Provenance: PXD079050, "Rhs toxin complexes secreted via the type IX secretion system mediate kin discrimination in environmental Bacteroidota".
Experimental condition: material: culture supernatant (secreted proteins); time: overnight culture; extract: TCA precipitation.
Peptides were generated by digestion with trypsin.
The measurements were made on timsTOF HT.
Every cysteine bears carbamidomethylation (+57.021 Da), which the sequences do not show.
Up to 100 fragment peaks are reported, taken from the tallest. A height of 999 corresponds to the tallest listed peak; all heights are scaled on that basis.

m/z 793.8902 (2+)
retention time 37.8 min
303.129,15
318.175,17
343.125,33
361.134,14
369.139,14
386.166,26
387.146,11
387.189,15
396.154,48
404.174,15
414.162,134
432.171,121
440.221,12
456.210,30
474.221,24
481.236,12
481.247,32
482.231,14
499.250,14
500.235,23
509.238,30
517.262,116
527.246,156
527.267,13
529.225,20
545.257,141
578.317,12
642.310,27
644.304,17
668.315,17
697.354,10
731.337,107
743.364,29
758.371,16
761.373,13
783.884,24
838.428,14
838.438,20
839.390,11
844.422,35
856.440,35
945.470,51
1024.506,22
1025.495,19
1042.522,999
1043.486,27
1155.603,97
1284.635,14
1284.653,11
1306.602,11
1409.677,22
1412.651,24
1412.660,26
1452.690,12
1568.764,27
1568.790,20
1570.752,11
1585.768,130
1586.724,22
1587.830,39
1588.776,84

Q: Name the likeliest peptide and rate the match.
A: ASGSEIPTLSYYNGK
ID confidence: very strong, 99%

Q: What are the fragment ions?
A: b4 at 303.13; y3 at 318.18; internal SGSE at 361.13; internal GSEI at 387.19; b5-H2O at 414.16; b5 at 432.17; y4 at 481.24; a6 at 517.26; b6-H2O at 527.25; b6 at 545.26; b7 at 642.31; y5 at 644.30; y6 at 731.34; b8 at 743.36; y14++ at 758.37; b9-H2O at 838.43; y7 at 844.42; b9 at 856.44; y8 at 945.47; y9-H2O at 1024.51; y9-NH3 at 1025.50; y9 at 1042.52; y10 at 1155.60; y11 at 1284.65